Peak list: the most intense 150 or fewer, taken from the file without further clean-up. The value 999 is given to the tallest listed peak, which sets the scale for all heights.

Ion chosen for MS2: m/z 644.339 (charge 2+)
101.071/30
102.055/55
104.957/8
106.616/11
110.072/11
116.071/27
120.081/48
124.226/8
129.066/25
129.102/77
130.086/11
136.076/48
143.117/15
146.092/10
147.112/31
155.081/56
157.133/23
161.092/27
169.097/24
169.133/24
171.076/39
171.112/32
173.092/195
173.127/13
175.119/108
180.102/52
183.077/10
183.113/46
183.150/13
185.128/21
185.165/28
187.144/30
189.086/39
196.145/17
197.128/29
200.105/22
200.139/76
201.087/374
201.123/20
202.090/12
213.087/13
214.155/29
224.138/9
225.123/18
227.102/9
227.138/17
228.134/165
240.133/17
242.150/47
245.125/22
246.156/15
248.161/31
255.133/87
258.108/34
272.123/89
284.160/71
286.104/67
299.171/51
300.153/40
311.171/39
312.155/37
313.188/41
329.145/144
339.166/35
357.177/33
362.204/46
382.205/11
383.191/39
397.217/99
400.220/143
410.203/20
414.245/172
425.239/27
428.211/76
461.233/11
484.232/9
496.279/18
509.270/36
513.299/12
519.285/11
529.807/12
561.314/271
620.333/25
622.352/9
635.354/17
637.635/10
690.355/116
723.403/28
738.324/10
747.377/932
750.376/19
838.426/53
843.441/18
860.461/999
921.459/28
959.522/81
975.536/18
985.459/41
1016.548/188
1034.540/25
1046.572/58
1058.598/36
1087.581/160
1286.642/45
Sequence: AEAGVLGEFPAAR
Match probability: 99%
Also possible: none in contention
Modified residues: none | Elemental formula: C57H90N16O18 | Share of listed intensity explained: 69% | Bond coverage: 10 of 12 | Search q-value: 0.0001 | Precursor neutral mass: 1286.663 Da
Interpreted peaks:
101.071	internal-AG-CO
102.055	imm. E
120.081	imm. F
129.066	internal-AG
143.117	internal-LG-CO
169.097	internal-PA
171.112	internal-LG
173.092	a2
175.119	y1
183.077	b2-H2O
201.087	b2
202.090	b2 iso1
228.134	internal-AGV
240.133	internal-PAA
246.156	y2
258.108	internal-EAG
272.123	b3
300.153	internal-LGE
329.145	b4
357.177	internal-EAGV
397.217	y4-NH3
400.220	a5
410.203	b5-H2O
414.245	y4
428.211	b5
561.314	y5
690.355	y6
747.377	y7
843.441	y8-NH3
860.461	y8
959.522	y9
1016.548	y10
1087.581	y11

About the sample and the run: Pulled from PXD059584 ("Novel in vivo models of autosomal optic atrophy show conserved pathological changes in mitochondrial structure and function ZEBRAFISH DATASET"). The sample material stems from Danio rerio. Sample details: material: larval heads. Protein digestion was performed with trypsin. The instrument used was Q Exactive. These are deconvoluted peaks, so an ion of higher charge, the precursor included, can appear at its 1+ m/z.